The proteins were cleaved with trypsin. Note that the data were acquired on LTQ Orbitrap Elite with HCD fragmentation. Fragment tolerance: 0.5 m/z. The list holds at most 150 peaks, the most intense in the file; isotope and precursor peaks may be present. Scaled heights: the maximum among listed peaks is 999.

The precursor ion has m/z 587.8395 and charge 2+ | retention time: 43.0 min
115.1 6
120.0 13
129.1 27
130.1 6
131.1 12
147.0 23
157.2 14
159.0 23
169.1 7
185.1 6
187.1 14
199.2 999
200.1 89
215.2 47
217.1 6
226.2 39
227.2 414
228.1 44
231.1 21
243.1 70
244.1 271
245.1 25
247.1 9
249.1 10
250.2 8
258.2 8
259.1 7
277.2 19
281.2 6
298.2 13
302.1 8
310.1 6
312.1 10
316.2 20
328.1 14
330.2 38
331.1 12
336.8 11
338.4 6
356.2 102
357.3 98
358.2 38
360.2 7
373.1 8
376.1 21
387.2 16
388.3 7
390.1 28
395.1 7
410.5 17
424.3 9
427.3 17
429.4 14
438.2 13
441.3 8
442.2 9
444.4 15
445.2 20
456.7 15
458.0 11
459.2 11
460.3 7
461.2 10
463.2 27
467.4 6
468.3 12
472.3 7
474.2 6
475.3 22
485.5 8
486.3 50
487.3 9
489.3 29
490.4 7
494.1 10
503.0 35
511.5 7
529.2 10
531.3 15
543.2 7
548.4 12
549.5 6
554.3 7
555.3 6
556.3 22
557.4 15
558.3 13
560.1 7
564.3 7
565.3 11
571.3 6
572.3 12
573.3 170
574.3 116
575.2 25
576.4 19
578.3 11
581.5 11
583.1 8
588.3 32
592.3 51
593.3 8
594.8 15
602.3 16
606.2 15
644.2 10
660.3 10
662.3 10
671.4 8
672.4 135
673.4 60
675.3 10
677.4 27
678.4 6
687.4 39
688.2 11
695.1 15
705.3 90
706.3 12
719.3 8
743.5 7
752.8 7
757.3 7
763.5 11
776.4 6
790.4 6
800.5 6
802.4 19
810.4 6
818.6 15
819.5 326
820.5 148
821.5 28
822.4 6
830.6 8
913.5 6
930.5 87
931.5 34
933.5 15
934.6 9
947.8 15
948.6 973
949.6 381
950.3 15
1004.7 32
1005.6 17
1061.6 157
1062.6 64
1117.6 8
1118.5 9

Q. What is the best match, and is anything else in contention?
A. IIEFVSELPK - firm, 99%

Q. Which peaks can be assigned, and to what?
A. 129.1 (y1-H2O), 147.0 (y1), 199.2 (a2), 226.2 (y2-H2O), 227.2 (b2), 244.1 (y2), 356.2 (b3), 357.3 (y3), 475.3 (a4), 486.3 (y4), 487.3 (y4 13C), 556.3 (y5-NH3), 573.3 (y5), 672.4 (y6), 673.4 (y6 13C), 819.5 (y7), 820.5 (y7 13C), 930.5 (y8-H2O), 948.6 (y8), 949.6 (y8 13C), 1061.6 (y9), 1062.6 (y9 13C)

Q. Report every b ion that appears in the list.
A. b2 and b3.